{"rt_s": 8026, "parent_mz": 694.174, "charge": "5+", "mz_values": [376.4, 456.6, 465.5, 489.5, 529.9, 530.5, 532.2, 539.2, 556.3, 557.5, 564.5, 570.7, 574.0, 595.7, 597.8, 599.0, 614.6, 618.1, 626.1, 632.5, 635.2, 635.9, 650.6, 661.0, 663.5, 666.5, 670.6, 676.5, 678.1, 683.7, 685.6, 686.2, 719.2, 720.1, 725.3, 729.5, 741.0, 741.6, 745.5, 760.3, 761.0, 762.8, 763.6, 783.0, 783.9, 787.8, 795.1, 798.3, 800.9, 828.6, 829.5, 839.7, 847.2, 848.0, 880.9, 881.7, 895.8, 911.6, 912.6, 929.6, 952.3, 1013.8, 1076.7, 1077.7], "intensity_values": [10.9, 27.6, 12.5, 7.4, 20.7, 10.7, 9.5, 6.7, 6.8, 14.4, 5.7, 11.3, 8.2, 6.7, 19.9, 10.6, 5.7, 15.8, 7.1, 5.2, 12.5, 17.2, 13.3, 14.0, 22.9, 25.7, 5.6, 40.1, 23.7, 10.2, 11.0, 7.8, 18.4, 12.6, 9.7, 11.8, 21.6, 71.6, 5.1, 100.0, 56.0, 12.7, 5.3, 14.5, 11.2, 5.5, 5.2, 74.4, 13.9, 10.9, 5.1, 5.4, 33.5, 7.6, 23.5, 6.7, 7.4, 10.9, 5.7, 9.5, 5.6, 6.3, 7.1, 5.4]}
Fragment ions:
* 376.4 = y1
* 618.1 = y7++
* 683.7 = y8++
* 729.5 = b5
* 760.3 = y17+++
* 828.6 = b6
* 829.5 = b6 isotope
* 839.7 = y11++
* 847.2 = y19+++
* 929.6 = b7
* 1076.7 = b8
* 1077.7 = b8 isotope
First choice: (tmt)-LAAEDVTFIGPDTHAIQAMGDK(tmt)IESK(tmt) and a sodium ion in place of a proton (+21.982 Da), position not fixed by the fragments
Posterior probability: 0.90
Species: Mus musculus

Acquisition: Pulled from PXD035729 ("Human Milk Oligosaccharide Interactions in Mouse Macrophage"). Material from Mus musculus was analysed. Experimental condition: strain: RAW 264.7; material: macrophage cells; extract: streptavidin enrichment of probe-crosslinked proteins. The protein sample was treated with trypsin for digestion. MS2 fragmentation method: CID. Fragment tolerance: 0.5 m/z.